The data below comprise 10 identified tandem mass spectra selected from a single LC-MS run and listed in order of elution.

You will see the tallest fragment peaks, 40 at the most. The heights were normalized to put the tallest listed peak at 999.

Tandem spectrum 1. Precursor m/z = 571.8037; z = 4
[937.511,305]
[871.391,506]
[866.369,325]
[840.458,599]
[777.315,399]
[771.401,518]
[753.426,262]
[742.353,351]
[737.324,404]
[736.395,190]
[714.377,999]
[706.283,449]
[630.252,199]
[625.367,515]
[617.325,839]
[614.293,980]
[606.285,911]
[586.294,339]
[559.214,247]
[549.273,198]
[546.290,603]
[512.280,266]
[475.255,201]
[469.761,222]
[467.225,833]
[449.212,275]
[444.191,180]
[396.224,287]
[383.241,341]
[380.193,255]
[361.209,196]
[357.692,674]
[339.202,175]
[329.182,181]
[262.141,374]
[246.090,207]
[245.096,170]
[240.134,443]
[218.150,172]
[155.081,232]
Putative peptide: EKVGPLTNDFKGQVGPAAEQAK (0.90)
Cleavages seen: 6 of 21 | Organism: Salmo salar | Residues whose order the peaks leave open: E1-V14, E19-Q20, A21-K22
Labelled peaks: {"y7+": 714.377, "y6+": 617.325, "y7++": 357.692, "y5+": 546.290, "y8+": 771.401, "b2-H2O+": 240.134, "b4-H2O+": 396.224, "y4+": 475.255, "y3-NH3+": 329.182, "b3-H2O+": 339.202, "y2+": 218.150}

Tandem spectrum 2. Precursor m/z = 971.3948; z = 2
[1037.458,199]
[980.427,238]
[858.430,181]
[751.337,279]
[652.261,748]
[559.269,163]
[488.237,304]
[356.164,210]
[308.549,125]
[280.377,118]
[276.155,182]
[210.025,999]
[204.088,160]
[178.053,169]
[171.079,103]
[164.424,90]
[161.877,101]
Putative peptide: [Gln->pyro-Glu]-QMLC[Carbamidomethyl]TC[Carbamidomethyl]QGTGAVSC[Carbamidomethyl]EEK (0.90)
Cleavages seen: 6 of 16 | Organism: Salmo salar | Residues whose order the peaks leave open: Q1-L3, C4-Q7, T9-A11, S13-E15, E16-K17
Labelled peaks: {"y5+": 652.261, "y6+": 751.337, "y9+": 980.427, "b3+": 356.164, "y10+": 1037.458, "y2+": 276.155}

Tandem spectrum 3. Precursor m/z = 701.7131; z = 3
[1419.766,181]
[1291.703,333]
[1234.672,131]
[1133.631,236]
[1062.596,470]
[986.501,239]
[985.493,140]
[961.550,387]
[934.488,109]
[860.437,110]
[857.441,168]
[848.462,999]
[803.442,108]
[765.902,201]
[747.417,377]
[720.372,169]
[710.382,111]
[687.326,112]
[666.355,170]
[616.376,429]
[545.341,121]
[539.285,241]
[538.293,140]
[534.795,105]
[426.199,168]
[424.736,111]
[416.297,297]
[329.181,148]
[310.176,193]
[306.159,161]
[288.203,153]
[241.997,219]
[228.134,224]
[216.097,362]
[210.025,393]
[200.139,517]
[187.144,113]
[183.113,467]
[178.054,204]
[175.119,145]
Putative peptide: QVTNLQQGTATLTMAEIRK (0.99)
Cleavages seen: 13 of 18 | Organism: Salmo salar | Residues whose order the peaks leave open: Q1-V2, N4-Q6, I17-K19
Labelled peaks: {"y7+": 848.462, "a2+": 200.139, "y9+": 1062.596, "y5+": 616.376, "y8+": 961.550, "y6+": 747.417, "TN internal": 216.097, "y12+": 1291.703, "y3+": 416.297, "b5-NH3+": 539.285, "y10+": 1133.631, "b2+": 228.134, "y14-NH3++": 765.902, "y13+": 1419.766, "b6-H2O+": 666.355, "b4-NH3+": 426.199, "b3+": 329.181, "b5-H2O+": 538.293, "y11+": 1234.672, "y4+": 545.341, "y7++": 424.736, "y13++": 710.382}

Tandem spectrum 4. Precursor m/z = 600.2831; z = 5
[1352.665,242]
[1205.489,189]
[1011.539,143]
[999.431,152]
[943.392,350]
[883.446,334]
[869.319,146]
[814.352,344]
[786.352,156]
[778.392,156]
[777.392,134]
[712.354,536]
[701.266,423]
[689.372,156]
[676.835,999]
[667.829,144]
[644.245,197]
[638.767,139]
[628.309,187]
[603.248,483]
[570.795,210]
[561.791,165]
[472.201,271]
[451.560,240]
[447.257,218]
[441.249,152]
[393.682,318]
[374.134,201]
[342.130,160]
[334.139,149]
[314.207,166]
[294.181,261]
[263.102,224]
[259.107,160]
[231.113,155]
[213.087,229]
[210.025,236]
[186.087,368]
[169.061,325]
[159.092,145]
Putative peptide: ANPDRC[Carbamidomethyl]DGIEFDAIAPDEKGHTFFFK (0.90)
Cleavages seen: 11 of 25 | Organism: Salmo salar | Residues whose order the peaks leave open: A1-N2, P3-I9, E10-I14, G20-H21, T22-F23, F25-K26
Labelled peaks: {"y11++": 676.835, "y12++": 712.354, "PDRC[Carbamidomethyl]DG internal": 701.266, "b2+": 186.087, "y7+": 883.446, "b2-NH3+": 169.061, "y2+": 294.181, "y11+": 1352.665, "y11+++": 451.560, "PD internal": 213.087, "FD internal": 263.102, "y9++": 570.795, "PDRC[Carbamidomethyl]D internal": 644.245, "y10++": 628.309, "y9-H2O++": 561.791, "PDE internal": 342.130, "y5+": 689.372, "b9+": 999.431, "y3+": 441.249, "FDA internal": 334.139, "b8-NH3+": 869.319, "y11-H2O++": 667.829, "y8+": 1011.539}

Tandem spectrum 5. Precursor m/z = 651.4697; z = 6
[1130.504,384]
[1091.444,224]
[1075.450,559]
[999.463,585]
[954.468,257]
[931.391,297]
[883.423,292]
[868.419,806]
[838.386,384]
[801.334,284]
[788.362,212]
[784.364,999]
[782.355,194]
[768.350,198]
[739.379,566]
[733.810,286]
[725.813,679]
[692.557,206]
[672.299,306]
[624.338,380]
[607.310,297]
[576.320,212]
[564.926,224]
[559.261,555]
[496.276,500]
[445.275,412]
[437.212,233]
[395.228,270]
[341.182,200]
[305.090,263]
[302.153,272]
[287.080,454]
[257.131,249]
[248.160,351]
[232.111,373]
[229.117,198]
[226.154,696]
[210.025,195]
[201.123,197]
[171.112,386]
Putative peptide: GSC[Carbamidomethyl]VEAM[Oxidation]KPDPKPDGLSEHYDIHADIAAVC[Carbamidomethyl]QTFTK (0.90)
Cleavages seen: 8 of 34 | Organism: Salmo salar | Residues whose order the peaks leave open: G1-C3, V4-D10, P11-A27, A28-V29, T34-K35
Labelled peaks: {"y6+": 784.364, "y4+": 496.276, "b3-H2O+": 287.080, "y5+": 624.338, "y2+": 248.160, "y5-NH3+": 607.310, "y3+": 395.228, "b3+": 305.090, "y8+": 954.468, "DIHA internal": 437.212, "b10+": 1091.444, "KPD internal": 341.182}

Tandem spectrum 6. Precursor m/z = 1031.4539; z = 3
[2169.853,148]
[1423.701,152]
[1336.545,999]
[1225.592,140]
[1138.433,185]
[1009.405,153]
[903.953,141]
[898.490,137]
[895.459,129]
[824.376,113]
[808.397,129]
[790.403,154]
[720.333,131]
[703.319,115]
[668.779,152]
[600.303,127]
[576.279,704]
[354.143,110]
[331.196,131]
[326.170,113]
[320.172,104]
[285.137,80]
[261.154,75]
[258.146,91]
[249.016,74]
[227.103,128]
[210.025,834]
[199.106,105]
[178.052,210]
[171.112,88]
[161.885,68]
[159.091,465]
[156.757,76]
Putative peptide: YRYPLDSQATVEM[Oxidation]WPTEC[Carbamidomethyl]EGSPAC[Carbamidomethyl]TK (0.90)
Cleavages seen: 8 of 25 | Organism: Salmo salar | Residues whose order the peaks leave open: Y1-R2, Y3-D6, S7-E12, M13-W14, P15-T16, C18-E19, G20-S21, P22-K26
Labelled peaks: {"y12+": 1336.545, "y5+": 576.279, "Imm-W": 159.091, "y10+": 1138.433, "y9+": 1009.405, "y12++": 668.779, "b12+": 1423.701, "y7+": 720.333, "b6+": 808.397, "PLD internal": 326.170, "PT internal": 199.106, "b2+": 320.172, "PT-CO internal": 171.112}

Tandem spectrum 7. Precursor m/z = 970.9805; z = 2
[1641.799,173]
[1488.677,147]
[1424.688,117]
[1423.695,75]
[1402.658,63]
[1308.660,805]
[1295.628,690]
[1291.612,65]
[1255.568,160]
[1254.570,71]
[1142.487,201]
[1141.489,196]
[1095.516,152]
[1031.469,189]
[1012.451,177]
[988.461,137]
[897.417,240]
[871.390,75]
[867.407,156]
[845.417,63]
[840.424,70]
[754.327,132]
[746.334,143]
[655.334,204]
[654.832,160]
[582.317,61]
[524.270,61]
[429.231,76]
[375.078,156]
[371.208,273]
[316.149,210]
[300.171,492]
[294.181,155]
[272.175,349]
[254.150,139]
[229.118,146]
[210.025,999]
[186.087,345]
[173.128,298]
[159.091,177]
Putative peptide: IWAFDPNSGLC[Carbamidomethyl]LEYKK (0.90)
Cleavages seen: 6 of 15 | Organism: Salmo salar | Residues whose order the peaks leave open: I1-W2, P6-G9, C11-K16
Labelled peaks: {"y11+": 1308.660, "b2+": 300.171, "a2+": 272.175, "b3+": 371.208, "y11++ M+1": 655.334, "Imm-W": 159.091, "y14+": 1641.799, "y11++": 654.832, "b9+": 988.461, "y12+ M+1": 1424.688, "y12+": 1423.695, "y6+": 840.424, "y11-NH3+": 1291.612}

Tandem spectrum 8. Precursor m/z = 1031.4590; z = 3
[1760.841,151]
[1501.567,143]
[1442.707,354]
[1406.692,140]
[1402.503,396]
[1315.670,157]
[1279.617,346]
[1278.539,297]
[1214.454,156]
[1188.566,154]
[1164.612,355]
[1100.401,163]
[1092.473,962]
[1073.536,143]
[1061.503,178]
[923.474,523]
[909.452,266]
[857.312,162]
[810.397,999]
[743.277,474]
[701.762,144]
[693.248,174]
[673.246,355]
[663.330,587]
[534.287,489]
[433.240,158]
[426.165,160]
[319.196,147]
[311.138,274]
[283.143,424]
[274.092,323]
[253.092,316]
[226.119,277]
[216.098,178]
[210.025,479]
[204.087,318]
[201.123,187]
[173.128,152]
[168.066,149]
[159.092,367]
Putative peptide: HDTGC[Carbamidomethyl]TAGGGADNM[Oxidation]GVFYDAGLVFETNTAK (0.90)
Cleavages seen: 10 of 29 | Residues whose order the peaks leave open: H1-D2, T3-A7, G10-D12, M14-V23, T28-K30
Labelled peaks: {"y7+": 810.397, "y6+": 663.330, "y5+": 534.287, "b7+": 743.277, "b2+": 253.092, "y2-NH3+": 201.123, "b12+": 1100.401, "b9+": 857.312, "FYD internal": 426.165, "y4+": 433.240, "b13+": 1214.454, "y3+": 319.196}

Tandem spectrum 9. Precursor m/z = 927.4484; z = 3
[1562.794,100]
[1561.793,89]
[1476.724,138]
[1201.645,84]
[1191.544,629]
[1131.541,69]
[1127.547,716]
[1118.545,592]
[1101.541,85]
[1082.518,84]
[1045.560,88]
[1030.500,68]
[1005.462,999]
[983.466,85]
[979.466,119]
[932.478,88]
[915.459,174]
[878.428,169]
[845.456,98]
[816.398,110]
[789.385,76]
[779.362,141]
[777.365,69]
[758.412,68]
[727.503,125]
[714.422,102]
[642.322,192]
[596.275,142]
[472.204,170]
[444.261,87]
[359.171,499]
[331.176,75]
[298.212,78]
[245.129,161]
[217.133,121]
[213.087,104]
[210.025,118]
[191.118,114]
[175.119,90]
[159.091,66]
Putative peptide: RAEDGIFTDIPFNIPDVSEM[Oxidation]GVWR (0.90)
Cleavages seen: 7 of 23 | Organism: Salmo salar | Residues whose order the peaks leave open: R1-I6, T8-D9, P11-I14, P15-D16, V17-W23
Labelled peaks: {"b9+": 1005.462, "y10-CH4SO+": 1127.547, "y10+": 1191.544, "b10+": 1118.545, "PFN internal": 359.171, "b6+": 642.322, "PF internal": 245.129, "y10++": 596.275, "PF-CO internal": 217.133, "y8+": 979.466, "y7-CH4SO+": 816.398, "PD internal": 213.087, "y1+": 175.119, "b7+": 789.385, "y9-CH4SO+": 1030.500, "Imm-W": 159.091}

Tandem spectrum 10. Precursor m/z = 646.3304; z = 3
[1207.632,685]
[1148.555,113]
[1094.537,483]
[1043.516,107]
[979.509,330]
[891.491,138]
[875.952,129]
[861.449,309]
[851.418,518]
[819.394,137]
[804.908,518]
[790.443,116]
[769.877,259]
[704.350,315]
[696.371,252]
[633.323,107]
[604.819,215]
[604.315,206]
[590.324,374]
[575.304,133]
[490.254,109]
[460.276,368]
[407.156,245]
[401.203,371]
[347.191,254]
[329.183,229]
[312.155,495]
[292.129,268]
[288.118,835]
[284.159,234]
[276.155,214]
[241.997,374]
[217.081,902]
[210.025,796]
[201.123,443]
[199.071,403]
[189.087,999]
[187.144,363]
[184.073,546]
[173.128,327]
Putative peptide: DTLSEAILDKFEDLAEK (0.99)
Cleavages seen: 11 of 16 | Organism: Salmo salar | Residues whose order the peaks leave open: D1-T2, L3-E5, A6-I7, E16-K17
Labelled peaks: {"a2+": 189.087, "b2+": 217.081, "SEA internal": 288.118, "y10+": 1207.632, "y7+": 851.418, "b3-H2O+": 312.155, "y9+": 1094.537, "LS internal": 201.123, "b2-H2O+": 199.071, "LSEA internal": 401.203, "y4+": 460.276, "y8+": 979.509, "LS-CO internal": 173.128, "y6+": 704.350, "y3+": 347.191, "y12++": 696.371, "y3-H2O+": 329.183, "y10++ M+1": 604.819, "y2+": 276.155, "y10++": 604.315, "y5+": 575.304, "y8++": 490.254}

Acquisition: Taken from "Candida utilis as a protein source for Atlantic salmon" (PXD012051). Source organism: Salmo salar. Atlantic salmon were fed a fishmeal control diet or diets with soybean meal and/or Candida utilis yeast to study distal intestine responses and plasma proteome changes. Plasma from four fish per diet (fishmeal, soybean meal, soybean meal plus 200 g/kg C. utilis, fishmeal plus 200 g/kg C. utilis) was sampled after 30 days of feeding and analysed by label-free proteomics. Experimental condition: material: blood plasma. Proteins were digested with trypsin. Instrument: Q Exactive.